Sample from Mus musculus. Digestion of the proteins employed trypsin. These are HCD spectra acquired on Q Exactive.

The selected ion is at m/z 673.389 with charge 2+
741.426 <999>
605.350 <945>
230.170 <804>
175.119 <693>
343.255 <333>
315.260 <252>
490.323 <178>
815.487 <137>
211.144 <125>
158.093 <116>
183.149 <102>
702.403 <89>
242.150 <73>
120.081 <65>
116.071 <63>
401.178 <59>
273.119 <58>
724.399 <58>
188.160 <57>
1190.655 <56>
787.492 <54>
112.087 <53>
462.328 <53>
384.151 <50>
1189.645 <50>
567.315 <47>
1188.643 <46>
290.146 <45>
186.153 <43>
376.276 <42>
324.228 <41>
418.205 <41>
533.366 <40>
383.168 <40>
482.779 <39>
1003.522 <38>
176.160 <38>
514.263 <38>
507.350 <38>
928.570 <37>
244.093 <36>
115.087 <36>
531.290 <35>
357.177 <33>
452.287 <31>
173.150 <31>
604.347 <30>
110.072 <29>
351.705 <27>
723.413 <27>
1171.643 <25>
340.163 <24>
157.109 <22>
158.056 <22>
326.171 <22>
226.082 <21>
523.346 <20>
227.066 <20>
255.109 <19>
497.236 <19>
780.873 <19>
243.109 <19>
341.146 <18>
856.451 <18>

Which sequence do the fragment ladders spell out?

For precursor m/z 673.389 and charge 2+: neutral mass 1344.763 Da.

y series | from C-terminus | start H2O + H+ (19.018):
y1 175.119: +156.101 = R
y2 290.146: +115.027 = D
y3 418.205: +128.059 = Q
y4 531.290: +113.085 = L/I
y6 741.426: +210.136 = a mass that would fit L/I + P
y7 856.451: +115.025 = D
y8 1003.522: +147.071 = F
Step from the last y ion to MH+: 342.25 = L/I with the terminal +229.16

b series, N-terminal end first, starting from the mass of a proton (1.007):
b1 343.255: +342.248 = L/I with the terminal +229.16
b2 490.323: +147.068 = F
b3 605.350: +115.027 = D
b4 702.403: +97.053 = P
b5 815.487: +113.084 = L/I
b6 928.570: +113.083 = L/I
End of the b ladder to MH+ - H2O: 399.19 = unidentified residues

The peptide comes out as [TMT6plex]-LFDPIIQDR, calculated mass 1344.760 Da. The masses do not tell L from I, so that choice is not read from the ladders.

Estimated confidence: high
Fragment ions: 175.12 [y1]; 290.15 [y2]; 418.21 [y3]; 531.29 [y4]; 741.43 [y6]; 856.45 [y7]; 1003.52 [y8]; 343.26 [b1]; 490.32 [b2]; 605.35 [b3]; 702.40 [b4]; 815.49 [b5]; 928.57 [b6]; 157.11 [y1-H2O]; 158.09 [y1-NH3]; 273.12 [y2-NH3]; 401.18 [y3-NH3]; 514.26 [y4-NH3]; 723.41 [y6-H2O]; 724.40 [y6-NH3]; 315.26 [a1]; 462.33 [a2]; 787.49 [a5]; 183.15 [int PI-CO]; 211.14 [int PI]; 242.15 [int IQ]; 244.09 [int QD]; 324.23 [int PII]; 326.17 [int DPI]; 357.18 [int IQD]; 452.29 [int PIIQ]; 567.32 [int PIIQD]; 112.09 [R-NH3 immonium]; 120.08 [F immonium]; 230.17 [whole tag]